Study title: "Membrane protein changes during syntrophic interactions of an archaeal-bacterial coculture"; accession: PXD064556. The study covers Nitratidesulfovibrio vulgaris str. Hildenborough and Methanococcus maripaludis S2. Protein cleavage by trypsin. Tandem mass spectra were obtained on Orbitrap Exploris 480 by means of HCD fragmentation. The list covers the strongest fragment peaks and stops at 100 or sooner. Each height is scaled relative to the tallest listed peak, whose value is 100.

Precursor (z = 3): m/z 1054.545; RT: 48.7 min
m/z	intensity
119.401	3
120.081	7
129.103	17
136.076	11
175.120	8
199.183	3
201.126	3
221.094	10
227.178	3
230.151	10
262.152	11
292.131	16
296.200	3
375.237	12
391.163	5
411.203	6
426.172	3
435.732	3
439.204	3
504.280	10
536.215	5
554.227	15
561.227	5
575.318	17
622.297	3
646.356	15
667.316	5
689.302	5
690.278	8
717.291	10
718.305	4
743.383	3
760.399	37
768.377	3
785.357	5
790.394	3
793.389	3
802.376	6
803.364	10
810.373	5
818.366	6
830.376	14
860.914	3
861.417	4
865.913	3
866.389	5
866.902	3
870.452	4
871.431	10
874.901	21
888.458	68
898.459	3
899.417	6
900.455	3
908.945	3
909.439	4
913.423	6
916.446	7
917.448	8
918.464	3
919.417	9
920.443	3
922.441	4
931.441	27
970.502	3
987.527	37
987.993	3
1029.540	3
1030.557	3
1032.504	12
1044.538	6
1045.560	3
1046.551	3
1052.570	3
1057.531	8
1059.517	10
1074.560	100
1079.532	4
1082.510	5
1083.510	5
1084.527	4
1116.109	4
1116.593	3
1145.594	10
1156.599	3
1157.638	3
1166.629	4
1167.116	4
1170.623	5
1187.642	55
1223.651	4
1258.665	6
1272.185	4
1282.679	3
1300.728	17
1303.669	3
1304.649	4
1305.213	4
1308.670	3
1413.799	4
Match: YGAFDYITKPFSNDELLLSVQNAAELSR
Confidence: probable
Modified residues: none
Chemical formula: C143H217N35O46
Calculated monoisotopic mass: 3160.5717 Da
Backbone bonds with an ion: 21 of 27
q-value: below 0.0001
Source protein: Sigma-54 dependent transcriptional regulator/response regulator (DVU_3220, Q725H6)
Residues: 97-124
Species: Nitratidesulfovibrio vulgaris
Order not fixed by the main ion series: Y1-G2, T8-K9, P10-D14
Peak assignments: 175.120 [y1], 262.152 [y2], 375.237 [y3], 504.280 [y4], 575.318 [y5], 646.356 [y6], 760.399 [y7], 888.458 [y8], 987.527 [y9], 1074.560 [y10], 1187.642 [y11], 1300.728 [y12], 221.094 [b2], 292.131 [b3], 439.204 [b4], 554.227 [b5], 717.291 [b6], 830.376 [b7], 1059.517 [b9], 810.373 [b14(2+)], 874.901 [b15(2+)], 931.441 [b16(2+)], 987.993 [b17(2+)], 870.452 [y8-H2O], 871.431 [y8-NH3], 435.732 [y8-H2O(2+)], 970.502 [y9-NH3], 1057.531 [y10-NH3], 1170.623 [y11-NH3], 536.215 [b5-H2O], 913.423 [b8-H2O], 866.389 [b15-NH3(2+)], 922.441 [b16-H2O(2+)], 1079.532 [b19-NH3(2+)], 411.203 [a4], 802.376 [a7], 199.183 [int LL-CO], 201.126 [int LS], 227.178 [int LL], 230.151 [int TK], 391.163 [int GAFD], 690.278 [int PFSNDE], 120.081 [F immonium], 136.076 [Y immonium]